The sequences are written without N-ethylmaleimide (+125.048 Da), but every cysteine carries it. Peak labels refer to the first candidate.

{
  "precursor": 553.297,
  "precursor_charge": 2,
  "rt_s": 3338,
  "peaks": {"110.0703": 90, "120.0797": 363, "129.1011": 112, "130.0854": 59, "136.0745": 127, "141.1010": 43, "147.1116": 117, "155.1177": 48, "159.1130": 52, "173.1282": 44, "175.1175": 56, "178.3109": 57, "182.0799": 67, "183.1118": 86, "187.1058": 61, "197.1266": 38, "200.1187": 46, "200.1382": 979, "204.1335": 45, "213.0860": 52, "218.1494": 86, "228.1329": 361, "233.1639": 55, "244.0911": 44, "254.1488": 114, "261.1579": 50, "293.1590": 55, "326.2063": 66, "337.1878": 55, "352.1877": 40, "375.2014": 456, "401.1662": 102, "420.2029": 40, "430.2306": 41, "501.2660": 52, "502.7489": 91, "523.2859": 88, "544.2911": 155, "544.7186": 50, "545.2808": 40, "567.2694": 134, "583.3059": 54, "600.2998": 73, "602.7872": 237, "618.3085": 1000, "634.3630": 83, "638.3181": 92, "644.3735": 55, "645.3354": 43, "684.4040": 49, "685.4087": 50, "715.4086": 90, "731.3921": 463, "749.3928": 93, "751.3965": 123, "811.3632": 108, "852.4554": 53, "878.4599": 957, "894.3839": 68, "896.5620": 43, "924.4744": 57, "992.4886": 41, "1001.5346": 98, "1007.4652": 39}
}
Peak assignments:
  120.0797 immonium F
  129.1011 y1-18
  130.0854 y1-17
  147.1116 y1
  200.1382 a2
  218.1494 y2
  228.1329 b2
  233.1639 internal-LF-28
  261.1579 internal-LF
  375.2014 b3
  401.1662 internal-PTSD
  420.2029 y4
  544.2911 parent-18^2
  600.2998 y6-18
  618.3085 y6
  731.3921 y7
  878.4599 y8
Call: NLFLPTSDAK
Assignment confidence: near certain
Runners-up: nothing close
Modified residues: none
Elemental formula: C50H80N12O16
Theoretical neutral mass: 1104.5815 Da
Backbone bonds with an ion: 6 of 9
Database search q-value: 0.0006
Source protein: E3 ubiquitin-protein ligase (FGENESH: predicted gene_6.311, A0A0K3CEZ9)
Species: Rhodotorula toruloides
Neutral mass: 1104.579 Da
Order taken from the database: N1-L2, P5-T6, S7-D8

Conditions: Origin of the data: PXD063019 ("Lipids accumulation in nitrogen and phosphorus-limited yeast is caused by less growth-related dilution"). Organisms in this study: Yarrowia lipolytica and Rhodotorula toruloides. The sample: strain: IFO0880; material: cells; method: label-free data-dependent acquisition, Orbitrap Fusion Lumos. The sample was digested using trypsin. The peptide ions were fragmented by HCD.